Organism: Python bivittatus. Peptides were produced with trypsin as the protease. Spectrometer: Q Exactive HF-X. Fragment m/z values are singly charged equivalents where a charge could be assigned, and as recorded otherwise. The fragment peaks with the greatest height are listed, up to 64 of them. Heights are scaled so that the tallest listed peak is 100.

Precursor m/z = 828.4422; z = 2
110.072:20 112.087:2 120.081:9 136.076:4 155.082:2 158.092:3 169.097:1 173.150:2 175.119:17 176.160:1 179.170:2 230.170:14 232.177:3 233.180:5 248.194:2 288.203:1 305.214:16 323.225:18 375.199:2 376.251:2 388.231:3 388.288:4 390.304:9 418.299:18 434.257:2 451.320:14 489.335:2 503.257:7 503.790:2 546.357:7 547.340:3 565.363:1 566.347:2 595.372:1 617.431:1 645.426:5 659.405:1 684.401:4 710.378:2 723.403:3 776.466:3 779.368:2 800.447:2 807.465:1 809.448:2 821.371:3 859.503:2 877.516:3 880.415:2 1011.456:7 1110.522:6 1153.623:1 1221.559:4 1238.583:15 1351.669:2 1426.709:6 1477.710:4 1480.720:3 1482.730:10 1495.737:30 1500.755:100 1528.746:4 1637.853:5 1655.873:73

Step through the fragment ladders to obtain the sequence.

The precursor m/z of 828.4422 at charge 2+ translates to a neutral mass of 1654.870 Da.

Starting from water plus a proton (19.018), the y series reads from the C-terminus:
y1 175.119: +156.101 = R
y3 375.199: +200.080 = maybe A + E; order not shown
y4 503.257: +128.058 = Q
y6 779.368: +276.111 = maybe E + F; order not shown
y7 880.415: +101.047 = T
y8 1011.456: +131.041 = M
y9 1110.522: +99.066 = V
y10 1238.583: +128.061 = Q
Subtract the last y ion from the whole peptide (MH+): 417.29 = L/I with the terminal +304.21

The b ladder begins at 1.007 (a proton) and is read from the N-terminus:
b1 418.299: +417.292 = L/I with the terminal +304.21
b2 546.357: +128.058 = Q
b3 645.426: +99.069 = V
b4 776.466: +131.040 = M
b5 877.516: +101.050 = T
b7 1153.623: +276.107 = maybe E + F; order not shown

Result: [TMTpro]-LQVMT[276.107 Da]Q[200.080 Da]R, incomplete where a mass is shown. Mass does not tell L from I, so L stands for either.

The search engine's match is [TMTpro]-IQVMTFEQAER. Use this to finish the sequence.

The gap of 276.107 is FE, calculated 276.111.
The gap of 200.080 is AE, calculated 200.080.
Calculated mass 1654.867 Da; observed 1654.870 Da.

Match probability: 99%
Peak identities:
112.087	imm(R-NH3)
120.081	imm(F)
158.092	y1-NH3
175.119	y1
305.214	whole tag
375.199	y3
390.304	a1
418.299	b1
503.257	y4
546.357	b2
617.431	a3
645.426	b3
776.466	b4
779.368	y6
859.503	b5-H2O
877.516	b5
880.415	y7
1011.456	y8
1110.522	y9
1153.623	b7
1221.559	y10-NH3
1238.583	y10
1655.873	precursor